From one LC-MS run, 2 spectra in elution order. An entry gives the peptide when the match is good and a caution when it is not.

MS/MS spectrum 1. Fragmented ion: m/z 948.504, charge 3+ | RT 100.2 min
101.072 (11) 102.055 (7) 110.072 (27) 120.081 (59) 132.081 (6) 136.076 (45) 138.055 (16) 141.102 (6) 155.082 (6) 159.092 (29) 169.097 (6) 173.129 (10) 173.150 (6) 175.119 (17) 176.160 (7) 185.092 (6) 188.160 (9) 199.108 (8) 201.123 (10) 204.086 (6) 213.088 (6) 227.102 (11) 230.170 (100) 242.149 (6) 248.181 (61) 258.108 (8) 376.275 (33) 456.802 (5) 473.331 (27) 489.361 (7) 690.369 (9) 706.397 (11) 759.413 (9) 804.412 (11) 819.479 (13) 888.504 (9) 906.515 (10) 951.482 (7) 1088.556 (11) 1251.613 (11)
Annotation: y1 +R = 175.12 | b4 = 706.40 | b5 +I = 819.48 | b6 +S = 906.52 | b6-18 = 888.50 | immonium Q = 101.07 | immonium E = 102.06 | immonium Y = 136.08 | cleaved tag = 230.17
Match: [TMT6plex]-LAYEISLQEAGAVYGGNTPAAM[Oxidation]LTR picked at isotope +2, probability 55%

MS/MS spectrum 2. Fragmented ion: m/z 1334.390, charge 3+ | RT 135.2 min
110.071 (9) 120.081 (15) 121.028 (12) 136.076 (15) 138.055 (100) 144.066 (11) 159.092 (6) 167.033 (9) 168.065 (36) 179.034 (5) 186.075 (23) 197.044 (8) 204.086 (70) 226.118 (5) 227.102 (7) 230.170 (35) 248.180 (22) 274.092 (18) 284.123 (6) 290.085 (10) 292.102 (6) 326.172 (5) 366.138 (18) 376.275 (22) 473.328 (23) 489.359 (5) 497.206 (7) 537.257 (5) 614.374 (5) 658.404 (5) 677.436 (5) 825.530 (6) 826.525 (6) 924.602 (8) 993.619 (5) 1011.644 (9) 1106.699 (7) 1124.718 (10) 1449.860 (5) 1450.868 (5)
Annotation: y1 +K[TMT6plex] = 376.28 | y2 +L = 489.36 | y4 +TS = 677.44 | b5 = 825.53 | b6 +V = 924.60 | b7 +S = 1011.64 | b8 +L = 1124.72 | b11 +PEV = 1449.86 | b7-18 = 993.62 | b8-18 = 1106.70 | immonium Y = 136.08 | cleaved tag = 230.17 | b11 M+1 = 1450.87
Match: [TMT6plex]-LLLQQVSLPEVP[Oxidation]GEYSMSVTGEGC[Carbamidomethyl]VYLQTSLK[TMT6plex] picked at isotope +1, probability 50%; else [TMT6plex]-LLLQQVSLPEVPGEYSM[Oxidation]SVTGEGC[Carbamidomethyl]VYLQTSLK[TMT6plex] picked at isotope +1, probability 35%
The doubt is over which residue is modified.

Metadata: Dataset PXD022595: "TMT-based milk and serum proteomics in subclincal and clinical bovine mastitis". The sample was sourced from Bos taurus. Sample conditions: material: serum. Digested with trypsin. Mass spectrometer used: Q Exactive.